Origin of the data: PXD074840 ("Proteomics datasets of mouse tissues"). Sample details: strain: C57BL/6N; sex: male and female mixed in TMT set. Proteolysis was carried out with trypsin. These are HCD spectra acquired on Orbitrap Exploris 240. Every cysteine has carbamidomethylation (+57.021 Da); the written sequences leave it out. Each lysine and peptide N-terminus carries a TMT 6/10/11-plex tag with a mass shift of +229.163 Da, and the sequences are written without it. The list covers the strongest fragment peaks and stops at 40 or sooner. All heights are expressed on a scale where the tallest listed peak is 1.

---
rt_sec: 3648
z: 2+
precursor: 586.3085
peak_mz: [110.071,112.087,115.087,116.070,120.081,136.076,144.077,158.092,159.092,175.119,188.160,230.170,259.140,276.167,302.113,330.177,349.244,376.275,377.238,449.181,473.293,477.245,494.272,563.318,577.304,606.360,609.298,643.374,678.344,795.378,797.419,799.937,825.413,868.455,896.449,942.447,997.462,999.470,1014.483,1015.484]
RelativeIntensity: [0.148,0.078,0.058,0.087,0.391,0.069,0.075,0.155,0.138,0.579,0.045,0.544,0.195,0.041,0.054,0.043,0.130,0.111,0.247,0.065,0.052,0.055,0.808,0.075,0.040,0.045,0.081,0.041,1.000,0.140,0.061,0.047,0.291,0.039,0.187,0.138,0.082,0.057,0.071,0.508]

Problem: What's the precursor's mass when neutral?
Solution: First m/z − 1.00728, then × 2: 1170.602 Da.

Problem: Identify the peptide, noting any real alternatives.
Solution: FWDFATR (prob. 99%)

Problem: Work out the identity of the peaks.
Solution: 175.119 -> y1; 276.167 -> y2; 494.272 -> y4; 609.298 -> y5; 795.378 -> y6; 377.238 -> b1; 563.318 -> b2; 678.344 -> b3; 825.413 -> b4; 896.449 -> b5; 158.092 -> y1-NH3; 259.140 -> y2-NH3; 330.177 -> y3-NH3; 477.245 -> y4-NH3; 349.244 -> a1; 797.419 -> a4; 868.455 -> a5; 577.304 -> prec-H2O^2; 302.113 -> internal WD; 449.181 -> internal WDF; 112.087 -> R-NH3 immonium; 120.081 -> F immonium; 159.092 -> W immonium; 230.170 -> intact tag